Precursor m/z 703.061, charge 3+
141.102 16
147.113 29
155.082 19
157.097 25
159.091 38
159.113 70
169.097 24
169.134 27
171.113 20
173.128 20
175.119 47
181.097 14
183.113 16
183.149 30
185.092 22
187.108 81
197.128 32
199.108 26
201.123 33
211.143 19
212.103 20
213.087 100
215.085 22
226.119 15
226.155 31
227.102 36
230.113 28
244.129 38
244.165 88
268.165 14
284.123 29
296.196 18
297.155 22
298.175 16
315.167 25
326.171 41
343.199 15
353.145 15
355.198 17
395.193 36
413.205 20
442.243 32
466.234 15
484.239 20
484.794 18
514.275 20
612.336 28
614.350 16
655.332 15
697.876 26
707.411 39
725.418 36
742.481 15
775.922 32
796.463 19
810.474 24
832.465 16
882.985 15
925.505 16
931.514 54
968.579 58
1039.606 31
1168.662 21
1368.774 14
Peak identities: y1 (147.113), y2 (244.165), y7 (742.481), y9 (968.579), y9^2+ (484.794), y10 (1039.606), y11 (1168.662), y13 (1368.774), y17^2+ (882.985), b2 (187.108), b4 (343.199), y2-H2O (226.155), b2-H2O (169.097), b3-H2O (268.165), a2 (159.113), int GAP (226.119), int SVG (244.129), int APD (284.123), int SVGA (315.167), int PDL (326.171), int PDLS (413.205), int PEGSI (484.239), int PEGSIK (612.336), int PDLSLE (655.332)
Proposed peptide: VSVGAPDLSLEAPEGSIKLPK (confidence 90%)
Mods: none
Matched intensity: 41%
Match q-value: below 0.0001
Neutral mass: 2106.161 Da

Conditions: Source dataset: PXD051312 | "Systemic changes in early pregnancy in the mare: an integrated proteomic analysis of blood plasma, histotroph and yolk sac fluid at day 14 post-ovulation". Sample organism: Equus caballus. Enzyme used for proteolysis: trypsin. Fragmented using HCD.